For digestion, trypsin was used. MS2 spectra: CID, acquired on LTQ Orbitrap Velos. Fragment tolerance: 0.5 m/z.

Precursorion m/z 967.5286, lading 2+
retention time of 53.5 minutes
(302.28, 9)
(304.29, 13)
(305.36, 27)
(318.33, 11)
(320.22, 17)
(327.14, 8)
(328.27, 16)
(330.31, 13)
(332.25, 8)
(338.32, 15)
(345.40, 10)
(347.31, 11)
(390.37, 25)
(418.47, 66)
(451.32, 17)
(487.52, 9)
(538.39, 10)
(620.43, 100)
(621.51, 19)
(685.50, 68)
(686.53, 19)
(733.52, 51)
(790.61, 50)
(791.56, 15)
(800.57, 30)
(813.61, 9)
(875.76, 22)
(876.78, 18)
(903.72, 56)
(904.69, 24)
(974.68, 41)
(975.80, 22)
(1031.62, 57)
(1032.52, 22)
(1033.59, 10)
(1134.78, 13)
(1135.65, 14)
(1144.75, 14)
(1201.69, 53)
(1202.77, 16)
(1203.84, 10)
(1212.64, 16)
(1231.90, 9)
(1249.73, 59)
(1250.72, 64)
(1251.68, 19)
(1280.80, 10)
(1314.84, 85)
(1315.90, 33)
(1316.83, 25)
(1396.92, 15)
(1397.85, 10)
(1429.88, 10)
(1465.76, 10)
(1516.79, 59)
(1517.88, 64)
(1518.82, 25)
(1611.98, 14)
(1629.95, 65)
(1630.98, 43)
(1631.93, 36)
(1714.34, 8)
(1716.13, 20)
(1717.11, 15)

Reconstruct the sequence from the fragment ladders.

Neutral precursor mass: 1933.043 Da, from m/z 967.5286 at charge 2+.

y ions, from the C-terminus, starting at water plus a proton (19.018):
y1 451.32: +432.30 = K(+304.21)
y2 538.39: +87.07 = S
y3 685.50: +147.11 = F
y4 800.57: +115.07 = D
y6 1031.62: +231.05 = a gap that fits A + C(+57.02) (order open)
y7 1144.75: +113.13 = L/I
y8 1201.69: +56.94 = G
y9 1314.84: +113.15 = L/I
y10 1429.88: +115.04 = D
y11 1516.79: +86.91 = S
Intact peptide (MH+) less the final y ion: 417.26 = L/I with the terminal +304.21

b series, N-terminal end first, starting from the mass of a proton (1.007):
b1 418.47: +417.46 = L/I with the terminal +304.21
b3 620.43: +201.96 = a gap that fits A + M, or D + S, or T + T (order open)
b4 733.52: +113.09 = L/I
b5 790.61: +57.09 = G
b6 903.72: +113.11 = L/I
b7 974.68: +70.96 = A
b8 1134.78: +160.10 = C(+57.02)
b9 1249.73: +114.95 = D
b10 1396.92: +147.19 = F
Whole peptide (MH+, less water) minus the last b ion: 519.12 = a gap that fits K(+304.21) + S (order open)

Peptide matched to the spectrum: [+304.2054]-ISDLGLAC[+57.0215]DFSK[+304.2054], computed mass 1933.044 Da. The masses do not tell L from I, so that choice is not read from the ladders.

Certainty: 99%
Peak labels: 390.37 is a1, 418.47 is b1, 451.32 is y1, 487.52 is b2-18, 538.39 is y2, 620.43 is b3, 621.51 is b3+i, 685.50 is y3, 686.53 is y3+i, 733.52 is b4, 790.61 is b5, 791.56 is b5+i, 800.57 is y4, 903.72 is b6, 904.69 is b6+i, 974.68 is b7, 975.80 is b7+i, 1031.62 is y6, 1032.52 is y6+i, 1134.78 is b8, 1144.75 is y7, 1201.69 is y8, 1202.77 is y8+i, 1249.73 is b9, 1314.84 is y9, 1315.90 is y9+i, 1396.92 is b10, 1397.85 is b10+i, 1429.88 is y10, 1465.76 is b11-18, 1516.79 is y11, 1517.88 is y11+i